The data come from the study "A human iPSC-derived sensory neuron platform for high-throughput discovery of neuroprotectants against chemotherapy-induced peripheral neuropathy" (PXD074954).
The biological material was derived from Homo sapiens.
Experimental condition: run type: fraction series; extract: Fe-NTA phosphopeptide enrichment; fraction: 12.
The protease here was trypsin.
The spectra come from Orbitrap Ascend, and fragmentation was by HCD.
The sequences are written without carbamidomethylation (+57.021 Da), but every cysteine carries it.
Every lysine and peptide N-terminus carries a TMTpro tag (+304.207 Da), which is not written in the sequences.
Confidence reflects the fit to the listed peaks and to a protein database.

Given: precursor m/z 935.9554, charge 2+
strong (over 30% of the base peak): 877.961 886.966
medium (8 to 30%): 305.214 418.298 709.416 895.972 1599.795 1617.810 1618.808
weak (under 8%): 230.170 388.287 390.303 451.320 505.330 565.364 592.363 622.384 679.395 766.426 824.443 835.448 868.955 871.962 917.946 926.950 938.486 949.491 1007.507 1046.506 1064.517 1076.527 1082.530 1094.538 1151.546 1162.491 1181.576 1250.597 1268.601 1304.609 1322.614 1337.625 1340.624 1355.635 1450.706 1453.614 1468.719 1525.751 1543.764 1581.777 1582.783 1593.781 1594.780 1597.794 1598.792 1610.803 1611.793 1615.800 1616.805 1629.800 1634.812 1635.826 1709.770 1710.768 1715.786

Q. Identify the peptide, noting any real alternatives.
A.
  LSSSSS[Phospho]NDSGNK, 0.98

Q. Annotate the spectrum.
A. 451.320 y1, 565.364 y2, 622.384 y3, 709.416 y4, 824.443 y5, 938.486 y6, 1453.614 y11, 418.298 b1, 505.330 b2, 592.363 b3, 679.395 b4, 766.426 b5, 1162.491 b8, 1007.507 y7-98, 1094.538 y8-98, 1181.576 y9-98, 1268.601 y10-98, 1355.635 y11-98, 835.448 b6-98, 949.491 b7-98, 1064.517 b8-98, 1151.546 b9-98, 1322.614 b11-98, 390.303 a1, 886.966 prec-98(2+), 926.950 prec-18(2+), 305.214 tag ion

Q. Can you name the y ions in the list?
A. y1, y2, y3, y4, y5, y6 and y11.

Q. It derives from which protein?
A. Neuroblast differentiation-associated protein AHNAK (AHNAK, Q09666), residues 5862 to 5873.

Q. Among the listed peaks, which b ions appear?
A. b1, b2, b3, b4, b5 and b8.